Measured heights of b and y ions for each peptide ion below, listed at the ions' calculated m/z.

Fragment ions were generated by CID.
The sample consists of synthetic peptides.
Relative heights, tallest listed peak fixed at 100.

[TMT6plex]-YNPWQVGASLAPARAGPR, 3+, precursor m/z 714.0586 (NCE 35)
-----
272.172,2 y2
278.669,2 y5 2+
314.188,2 y6 2+
329.193,6 y3
362.714,4 y7 2+
393.234,19 b1
398.233,4 y8 2+
400.230,15 y4
454.775,6 y9 2+
498.291,9 y10 2+
507.276,74 b2
533.809,11 y11 2+
556.331,15 y5
562.320,21 y12 2+
604.329,62 b3
611.854,23 y13 2+
627.369,13 y6
675.884,15 y14 2+
724.421,21 y7
768.923,21 y15 2+
790.409,40 b4
795.458,17 y8
817.450,100 y16 2+
870.973,32 b14 2+
874.471,34 y17 2+
906.491,19 b15 2+
908.542,15 y9
918.467,49 b5
935.002,17 b16 2+
983.528,57 b17 2+
995.574,6 y10
1017.536,23 b6
1066.612,9 y11
1074.557,11 b7
1123.633,9 y12
1145.594,9 b8
1222.702,4 y13
1232.626,9 b9
1345.710,2 b10
1416.747,9 b11
-----

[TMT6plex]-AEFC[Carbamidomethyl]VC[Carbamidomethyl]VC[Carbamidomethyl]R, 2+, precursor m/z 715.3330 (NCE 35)
-----
297.628,4 y4 2+
301.207,43 b1
335.150,10 y2
347.162,2 y5 2+
427.177,8 y6 2+
430.250,89 b2
434.218,10 y3
500.712,5 y7 2+
565.233,16 y8 2+
577.318,48 b3
594.249,45 y4
693.317,64 y5
737.349,74 b4
836.417,87 b5
853.348,59 y6
996.448,76 b6
1000.416,100 y7
1095.516,77 b7
1129.459,72 y8
1255.547,51 b8
-----

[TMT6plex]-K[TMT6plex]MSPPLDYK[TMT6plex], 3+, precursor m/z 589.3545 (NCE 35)
-----
188.642,1 y1 2+
294.218,8 b1 2+
359.738,15 b2 2+
376.276,9 y1
384.229,1 y4 2+
403.254,50 b3 2+
432.755,8 y5 2+
451.780,7 b4 2+
481.281,64 y6 2+
500.307,3 b5 2+
524.797,2 y7 2+
539.339,66 y2
556.849,19 b6 2+
614.362,100 b7 2+
654.366,18 y3
695.894,6 b8 2+
718.469,8 b2
767.450,8 y4
805.501,84 b3
864.503,21 y5
961.556,23 y6
1048.588,4 y7
1179.628,2 y8
1227.717,3 b7
-----

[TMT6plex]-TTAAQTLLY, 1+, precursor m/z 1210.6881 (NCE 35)
-----
432.266,2 b2
503.303,5 b3
574.340,8 b4
702.398,16 b5
779.430,1 y7
803.446,23 b6
916.530,54 b7
1029.614,100 b8
-----

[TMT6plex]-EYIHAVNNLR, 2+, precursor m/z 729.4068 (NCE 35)
-----
288.203,3 y2
308.182,1 y5 2+
359.213,40 b1
402.246,5 y3
412.230,3 y7 2+
422.232,18 b5 2+
471.766,10 b6 2+
516.289,15 y4
522.276,71 b2
528.787,15 b7 2+
550.304,3 y9 2+
585.809,41 b8 2+
615.357,22 y5
635.360,66 b3
642.351,24 b9 2+
686.394,44 y6
772.419,43 b4
823.453,100 y7
843.456,33 b5
936.537,40 y8
942.525,24 b6
1056.568,6 b7
1099.601,50 y9
1170.610,8 b8
1283.695,19 b9
-----

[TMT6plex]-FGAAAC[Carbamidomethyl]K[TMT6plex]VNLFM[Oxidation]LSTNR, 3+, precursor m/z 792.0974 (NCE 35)
-----
582.834,50 b7 2+
632.368,50 b8 2+
689.389,50 b9 2+
745.931,100 b10 2+
819.466,50 b11 2+
999.527,50 y16 2+
-----

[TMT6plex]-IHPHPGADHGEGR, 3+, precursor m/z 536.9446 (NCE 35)
-----
175.119,1 y1
232.140,13 y2
278.135,2 y5 2+
289.187,1 b3 2+
335.649,3 y6 2+
343.254,86 b1
357.716,41 b4 2+
371.167,2 y7 2+
399.678,4 y8 2+
406.242,2 b5 2+
418.204,6 y4
434.753,7 b6 2+
448.204,100 y9 2+
470.272,5 b7 2+
480.313,69 b2
516.734,7 y10 2+
555.263,51 y5
565.260,24 y11 2+
577.366,4 b3
596.315,5 b9 2+
624.825,2 b10 2+
633.790,1 y12 2+
670.290,7 y6
689.347,36 b11 2+
714.425,71 b4
717.857,3 b12 2+
741.327,3 y7
798.349,7 y8
895.402,79 y9
1054.563,1 b8
-----

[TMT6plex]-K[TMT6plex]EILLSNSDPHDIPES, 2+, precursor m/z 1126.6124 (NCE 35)
-----
332.145,1 y3
445.229,1 y4
587.428,3 b1
672.419,1 b8 2+
716.471,3 b2
729.932,20 b9 2+
778.458,1 b10 2+
794.368,20 y7
829.555,3 b3
833.402,2 y15 2+
846.988,5 b11 2+
904.501,100 b12 2+
909.395,1 y8
942.639,4 b4
961.043,83 b13 2+
1009.570,2 b14 2+
1055.723,7 b5
1074.091,14 b15 2+
1142.755,2 b6
1197.502,2 y11
1256.798,3 b7
1343.830,2 b8
1458.857,65 b9
1807.995,2 b12
-----

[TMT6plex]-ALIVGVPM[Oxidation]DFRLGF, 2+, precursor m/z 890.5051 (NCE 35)
-----
301.207,9 b1
414.291,26 b2
492.293,4 y4
499.742,5 y8 2+
527.375,36 b3
626.444,31 b4
627.321,14 y11 2+
639.361,100 y5
683.465,27 b5
722.913,10 b11 2+
754.388,12 y6
779.455,3 b12 2+
782.534,68 b6
807.966,4 b13 2+
998.476,35 y8
1097.545,4 y9
1141.649,34 b9
1154.566,19 y10
1253.635,14 y11
1288.717,1 b10
1366.719,5 y12
1479.803,4 y13
-----

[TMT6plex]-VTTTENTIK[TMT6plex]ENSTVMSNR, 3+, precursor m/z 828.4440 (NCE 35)
-----
289.162,3 y2
329.239,18 b1
376.194,20 y3
397.695,3 y7 2+
430.286,14 b2
507.234,11 y4
531.334,8 b3
606.303,15 y5
632.382,14 b4
697.867,32 y10 2+
707.350,11 y6
723.932,54 b9 2+
754.409,20 y11 2+
761.424,29 b5
788.453,57 b10 2+
794.383,18 y7
804.932,18 y12 2+
845.475,23 b11 2+
861.954,38 y13 2+
875.467,15 b6
888.991,14 b12 2+
908.425,32 y8
926.475,12 y14 2+
939.515,25 b13 2+
976.515,22 b7
989.049,37 b14 2+
1027.523,23 y16 2+
1037.468,23 y9
1054.569,28 b15 2+
1078.047,100 y17 2+
1089.599,15 b8
1098.085,11 b16 2+
1155.107,71 b17 2+
1394.726,11 y10
1446.857,2 b9
-----

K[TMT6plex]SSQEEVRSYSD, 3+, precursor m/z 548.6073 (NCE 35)
-----
221.077,10 y2
330.698,2 b4 2+
384.140,3 y3
395.219,7 b5 2+
428.196,2 y7 2+
445.297,5 b2
459.740,9 b6 2+
471.172,13 y4
492.717,4 y8 2+
509.274,15 b7 2+
532.329,10 b3
587.325,20 b8 2+
600.262,1 y10 2+
627.273,7 y5
630.841,9 b9 2+
660.388,2 b4
712.373,100 b10 2+
726.342,5 y6
755.889,41 b11 2+
855.384,5 y7
984.427,2 y8
-----

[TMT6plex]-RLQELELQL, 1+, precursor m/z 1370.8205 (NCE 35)
-----
386.271,2 b1
499.355,5 b2
627.414,10 b3
756.457,46 b4
869.541,16 b5
998.583,100 b6
1111.667,29 b7
1239.726,49 b8
-----

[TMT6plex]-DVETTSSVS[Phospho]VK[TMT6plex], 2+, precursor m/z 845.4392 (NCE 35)
-----
345.197,32 b1
376.276,81 y1
414.725,3 y5 2+
444.266,19 b2
458.241,8 y6 2+
475.344,68 y2
573.308,37 b3
623.810,3 y9 2+
642.343,26 y3
673.344,12 y10 2+
674.356,31 b4
741.411,21 y4
775.404,19 b5
828.443,47 y5
862.436,19 b6
915.475,7 y6
949.468,17 b7
1016.523,9 y7
1048.536,24 b8
1117.570,100 y8
1215.534,4 b9
1246.613,5 y9
1314.603,10 b10
1345.681,17 y10
-----

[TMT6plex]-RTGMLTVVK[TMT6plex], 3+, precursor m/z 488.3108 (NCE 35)
-----
238.176,1 y2 2+
272.674,2 b3 2+
338.234,9 y4 2+
376.276,57 y1
386.271,4 b1
394.776,17 y5 2+
445.260,46 b6 2+
475.344,100 y2
494.794,20 b7 2+
544.340,27 b3
574.413,33 y3
675.460,26 y4
788.544,10 y5
889.513,7 b6
976.606,1 y7
988.581,5 b7
1087.650,3 b8
-----